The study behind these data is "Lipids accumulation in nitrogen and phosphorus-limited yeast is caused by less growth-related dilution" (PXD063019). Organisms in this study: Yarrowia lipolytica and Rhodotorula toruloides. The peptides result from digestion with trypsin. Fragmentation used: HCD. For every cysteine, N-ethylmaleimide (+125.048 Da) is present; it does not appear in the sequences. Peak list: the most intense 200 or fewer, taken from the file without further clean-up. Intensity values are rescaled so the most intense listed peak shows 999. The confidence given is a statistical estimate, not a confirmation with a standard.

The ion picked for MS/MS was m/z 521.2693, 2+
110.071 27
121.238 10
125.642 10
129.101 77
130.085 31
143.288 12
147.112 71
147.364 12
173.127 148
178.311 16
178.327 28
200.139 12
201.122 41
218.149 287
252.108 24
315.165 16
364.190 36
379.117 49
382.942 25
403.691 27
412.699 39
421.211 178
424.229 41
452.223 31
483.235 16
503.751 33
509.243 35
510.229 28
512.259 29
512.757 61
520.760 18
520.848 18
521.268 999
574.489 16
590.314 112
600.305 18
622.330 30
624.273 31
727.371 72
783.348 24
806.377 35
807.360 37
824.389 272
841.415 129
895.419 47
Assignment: SINHGLSDAK, probability 99%
Modified residues: none | Error: -1.0 ppm | Explained intensity: 89% | Cleavages seen: 7 of 9 | Neutral mass: 1040.524 Da | Cleavage: one end was not made by the enzyme | Order not fixed by the main ion series: S1-I2, S7-D8
Labelled peaks: [(147.112, "y1 +K"), (218.149, "y2 +A"), (590.314, "y6"), (727.371, "y7 +H"), (364.190, "y7 2+"), (841.415, "y8 +N"), (421.211, "y8 2+"), (201.122, "b2 +SI"), (315.165, "b3 +N"), (452.223, "b4 +H"), (509.243, "b5 +G"), (622.330, "b6 +L"), (824.389, "b8 +SD"), (412.699, "b8 2+"), (895.419, "b9 +A"), (129.101, "y1-H2O"), (130.085, "y1-NH3"), (200.139, "y2-H2O"), (806.377, "b8-H2O"), (807.360, "b8-NH3"), (403.691, "b8-H2O 2+"), (173.127, "a2"), (424.229, "a4"), (512.259, "p-H2O 2+"), (512.757, "p-NH3 2+"), (521.268, "p 2+"), (252.108, "internal NH"), (110.071, "H immonium")]